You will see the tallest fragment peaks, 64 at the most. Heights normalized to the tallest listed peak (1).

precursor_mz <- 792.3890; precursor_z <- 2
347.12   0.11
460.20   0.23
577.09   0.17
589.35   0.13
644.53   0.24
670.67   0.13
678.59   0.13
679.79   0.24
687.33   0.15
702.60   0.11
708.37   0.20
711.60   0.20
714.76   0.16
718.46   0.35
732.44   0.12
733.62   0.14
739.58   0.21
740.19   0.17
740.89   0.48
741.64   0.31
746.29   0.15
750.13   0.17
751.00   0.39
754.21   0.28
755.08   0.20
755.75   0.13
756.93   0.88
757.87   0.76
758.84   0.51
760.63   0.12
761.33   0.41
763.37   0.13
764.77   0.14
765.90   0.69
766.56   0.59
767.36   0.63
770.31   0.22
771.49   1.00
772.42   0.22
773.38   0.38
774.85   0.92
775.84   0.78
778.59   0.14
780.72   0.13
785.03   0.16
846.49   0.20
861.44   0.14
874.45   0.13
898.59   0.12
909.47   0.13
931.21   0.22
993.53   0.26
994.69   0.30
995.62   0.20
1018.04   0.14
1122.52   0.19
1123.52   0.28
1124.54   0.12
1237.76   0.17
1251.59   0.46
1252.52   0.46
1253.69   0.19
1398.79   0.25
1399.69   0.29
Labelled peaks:
- y3, 347.12
- y4, 460.20
- y5, 589.35
- y6, 718.46
- y7, 846.49
- y8, 993.53
- y9, 1122.52
- b9, 1237.76
- y10, 1251.59
- y11, 1398.79
Candidate peptides:
* (cam)-KFEEFQEELTAR (prob. 0.30)
* K(cam)FEEFQEELTAR (prob. 0.10)
The peaks do not settle the modification site.

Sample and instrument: Proteins were digested with trypsin. Fragmented using CID. MS2 resolution: low (0.5 m/z tolerance).